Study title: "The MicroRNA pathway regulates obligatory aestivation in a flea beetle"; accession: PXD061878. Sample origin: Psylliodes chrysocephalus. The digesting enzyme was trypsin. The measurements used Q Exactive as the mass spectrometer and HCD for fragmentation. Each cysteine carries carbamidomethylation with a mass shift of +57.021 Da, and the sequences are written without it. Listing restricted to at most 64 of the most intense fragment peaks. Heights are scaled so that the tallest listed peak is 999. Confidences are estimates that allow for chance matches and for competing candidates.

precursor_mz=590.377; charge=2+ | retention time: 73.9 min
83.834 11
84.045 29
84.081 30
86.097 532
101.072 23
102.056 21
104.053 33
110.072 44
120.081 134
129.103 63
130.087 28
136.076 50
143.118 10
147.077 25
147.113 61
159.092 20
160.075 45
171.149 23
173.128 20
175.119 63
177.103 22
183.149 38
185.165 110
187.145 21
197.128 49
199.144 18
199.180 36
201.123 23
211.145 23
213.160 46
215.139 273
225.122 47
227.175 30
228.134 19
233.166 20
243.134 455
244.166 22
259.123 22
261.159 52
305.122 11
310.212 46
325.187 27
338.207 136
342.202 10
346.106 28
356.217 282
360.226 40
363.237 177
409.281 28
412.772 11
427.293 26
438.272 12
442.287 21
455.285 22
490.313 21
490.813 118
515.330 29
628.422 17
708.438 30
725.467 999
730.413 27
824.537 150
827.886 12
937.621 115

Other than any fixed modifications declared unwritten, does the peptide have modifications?
No, nothing to report.

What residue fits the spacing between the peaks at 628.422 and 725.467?
Peak-to-peak difference 97.045; matches proline (P), residue mass 97.053.

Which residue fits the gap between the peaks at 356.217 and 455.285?
They sit 99.068 apart, and that matches valine (V) (residue mass 99.068).

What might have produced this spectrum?
ELLVPLNILR
P(correct): 99%
Other candidates: none found

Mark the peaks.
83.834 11 none
84.045 29 immonium E-H2O
84.081 30 none
86.097 532 immonium L/I
101.072 23 none
102.056 21 a1
104.053 33 none
110.072 44 none
120.081 134 none
129.103 63 none
130.087 28 none
136.076 50 none
143.118 10 none
147.077 25 none
147.113 61 none
159.092 20 none
160.075 45 none
171.149 23 none
173.128 20 none
175.119 63 y1
177.103 22 none
183.149 38 internal PL-CO
185.165 110 internal LV-CO
187.145 21 none
197.128 49 internal VP
199.144 18 none
199.180 36 internal LL-CO
201.123 23 none
211.145 23 internal PL
213.160 46 internal LV
215.139 273 a2
225.122 47 b2-H2O
227.175 30 internal LL
228.134 19 internal LN
233.166 20 none
243.134 455 b2
244.166 22 none
259.123 22 none
261.159 52 none
305.122 11 none
310.212 46 internal LVP
325.187 27 internal PLN
338.207 136 b3-H2O
342.202 10 none
346.106 28 none
356.217 282 b3
360.226 40 none
363.237 177 y6++
409.281 28 none
412.772 11 y7++
427.293 26 a4
438.272 12 internal PLNI
442.287 21 none
455.285 22 b4
490.313 21 none
490.813 118 none
515.330 29 y4
628.422 17 y5
708.438 30 y6-NH3
725.467 999 y6
730.413 27 none
824.537 150 y7
827.886 12 none
937.621 115 y8

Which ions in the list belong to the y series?
y1, y4, y5, y6, y7 and y8.

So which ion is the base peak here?
Peak at m/z 725.467, assigned y6: the last 6 residues (PLNILR), charge 1+.